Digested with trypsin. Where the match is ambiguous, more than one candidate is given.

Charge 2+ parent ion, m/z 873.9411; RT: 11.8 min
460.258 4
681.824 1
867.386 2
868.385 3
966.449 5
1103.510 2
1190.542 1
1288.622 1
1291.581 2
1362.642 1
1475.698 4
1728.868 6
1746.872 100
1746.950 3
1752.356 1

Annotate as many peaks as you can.
* 460.258 = y4
* 867.386 = y7 +EYD
* 966.449 = y8 +V
* 1103.510 = y9 +H
* 1190.542 = y10 +S
* 1291.581 = y11 +T
* 1362.642 = y12 +A
* 681.824 = y12++
* 1475.698 = y13 +I
* 1746.872 = parent
* 868.385 = y7 M+1

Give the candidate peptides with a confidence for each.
{"GITIATSHVEYDTPSR": "99%"}

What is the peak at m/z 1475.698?
At m/z 1475.698 the ion is y13, which denotes the last 13 residues (IATSHVEYDTPSR), charge 1+.

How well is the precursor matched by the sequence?
Taking 873.9365 as the calculated m/z, the error equals +5.3 ppm.

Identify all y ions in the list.
y4, y7, y8, y9, y10, y11, y12 and y13.

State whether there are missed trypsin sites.
Missed sites: 0.